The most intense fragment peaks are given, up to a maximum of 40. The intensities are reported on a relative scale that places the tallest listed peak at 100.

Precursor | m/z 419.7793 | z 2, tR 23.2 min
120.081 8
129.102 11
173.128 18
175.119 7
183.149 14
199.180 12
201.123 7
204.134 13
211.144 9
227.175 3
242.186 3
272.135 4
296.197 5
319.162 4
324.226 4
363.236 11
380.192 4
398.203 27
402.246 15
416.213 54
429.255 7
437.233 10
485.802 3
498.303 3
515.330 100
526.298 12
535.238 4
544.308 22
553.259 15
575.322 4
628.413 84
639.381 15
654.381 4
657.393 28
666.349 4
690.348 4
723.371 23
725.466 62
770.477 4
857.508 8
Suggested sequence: IPIIINR 99%
Calculated monoisotopic mass: 837.5436 Da | Error: +0.5 ppm | Share of listed intensity explained: 50% | Bond coverage: 5 of 6 | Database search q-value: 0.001 | Measured neutral mass: 837.544 Da
Fragment matches:
175.119: y1
183.149: a2
199.180: int II-CO
211.144: b2
227.175: int II
272.135: y2-NH3
324.226: b3
363.236: y6²⁺
402.246: y3
498.303: y4-NH3
515.330: y4
628.413: y5
725.466: y6

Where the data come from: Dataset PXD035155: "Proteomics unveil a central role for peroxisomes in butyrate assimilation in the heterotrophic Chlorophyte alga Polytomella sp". The material is from Polytomella sp. SAG 198.80. Sample conditions: strain: SAG 198.80; material: cells; medium: HBP medium with butyrate (1 gC/L); time: exponential growth phase. Digestion protease: trypsin. Measurements were performed with Q Exactive HF as the instrument.